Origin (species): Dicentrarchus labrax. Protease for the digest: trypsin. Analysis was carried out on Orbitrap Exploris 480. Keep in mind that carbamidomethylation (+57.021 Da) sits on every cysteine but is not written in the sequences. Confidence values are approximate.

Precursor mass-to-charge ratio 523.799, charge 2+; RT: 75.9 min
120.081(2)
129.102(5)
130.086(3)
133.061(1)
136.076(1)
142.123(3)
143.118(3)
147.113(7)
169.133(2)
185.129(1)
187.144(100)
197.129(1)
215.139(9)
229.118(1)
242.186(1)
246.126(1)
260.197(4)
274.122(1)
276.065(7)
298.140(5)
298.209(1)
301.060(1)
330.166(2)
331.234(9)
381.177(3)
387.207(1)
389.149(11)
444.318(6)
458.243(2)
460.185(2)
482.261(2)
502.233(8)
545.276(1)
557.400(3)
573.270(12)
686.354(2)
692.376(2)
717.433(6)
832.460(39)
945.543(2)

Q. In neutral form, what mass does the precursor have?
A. Subtract 1.00728 from the m/z and multiply the result by 2: 1045.583 Da.

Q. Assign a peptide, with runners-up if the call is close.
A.
#1 TIDCIIAIK	secure

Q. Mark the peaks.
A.
147.113	y1 +K
260.197	y2 +I
331.234	y3 +A
444.318	y4 +I
557.400	y5 +I
717.433	y6 +C
832.460	y7 +D
945.543	y8 +I
215.139	b2 +TI
330.166	b3 +D
129.102	y1-H2O
130.086	y1-NH3
242.186	y2-H2O
197.129	b2-H2O
187.144	a2
185.129	int IA
229.118	int ID
246.126	int CI-CO
274.122	int CI
276.065	int DC
387.207	int CII
389.149	int IDC
458.243	int CIIA
502.233	int IDCI

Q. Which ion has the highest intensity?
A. The signal at m/z 187.144 is annotated a2: the first 2 residues (TI), charge 1+, minus CO.

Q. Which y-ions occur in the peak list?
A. y1, y2, y3, y4, y5, y6, y7 and y8.

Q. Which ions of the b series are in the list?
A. b2 and b3.

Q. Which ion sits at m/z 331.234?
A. Ion y3 is the peak at m/z 331.234: the last 3 residues (AIK), charge 1+.